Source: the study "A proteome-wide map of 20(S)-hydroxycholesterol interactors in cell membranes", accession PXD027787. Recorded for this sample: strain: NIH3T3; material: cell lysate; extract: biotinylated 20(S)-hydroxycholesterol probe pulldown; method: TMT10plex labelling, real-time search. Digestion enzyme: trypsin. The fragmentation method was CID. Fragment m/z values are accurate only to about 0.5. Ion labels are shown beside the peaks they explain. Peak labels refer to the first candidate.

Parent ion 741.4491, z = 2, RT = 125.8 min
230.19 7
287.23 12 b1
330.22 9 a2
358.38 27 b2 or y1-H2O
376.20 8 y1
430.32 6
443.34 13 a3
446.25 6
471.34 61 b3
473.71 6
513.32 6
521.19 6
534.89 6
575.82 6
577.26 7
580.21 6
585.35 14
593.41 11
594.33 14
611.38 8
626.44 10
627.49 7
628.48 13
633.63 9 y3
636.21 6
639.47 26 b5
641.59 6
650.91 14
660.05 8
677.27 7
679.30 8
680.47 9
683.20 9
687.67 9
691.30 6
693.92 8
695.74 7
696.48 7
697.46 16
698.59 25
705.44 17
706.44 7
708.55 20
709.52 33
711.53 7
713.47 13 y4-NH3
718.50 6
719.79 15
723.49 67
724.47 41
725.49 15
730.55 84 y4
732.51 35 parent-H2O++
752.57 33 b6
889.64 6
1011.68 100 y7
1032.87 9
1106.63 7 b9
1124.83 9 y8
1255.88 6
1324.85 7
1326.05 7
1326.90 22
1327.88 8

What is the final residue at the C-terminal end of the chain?
Lysine, symbol K.

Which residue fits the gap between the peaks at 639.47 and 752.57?
The gap equals 113.10 and corresponds to leucine or isoleucine (L/I), which has a residue mass of 113.08.

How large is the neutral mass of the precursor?
It comes to 1480.884 Da, via (m/z − 1.00728) × 2.

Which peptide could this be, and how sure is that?
[TMT6plex]-GAIPALPPC[Carbamidomethyl]K[TMT6plex]
Chance of being right: 99%

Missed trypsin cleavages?
Missed sites: 0.

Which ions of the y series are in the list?
y1, y3, y4, y7 and y8.

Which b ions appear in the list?
b1, b3, b5, b6 and b9.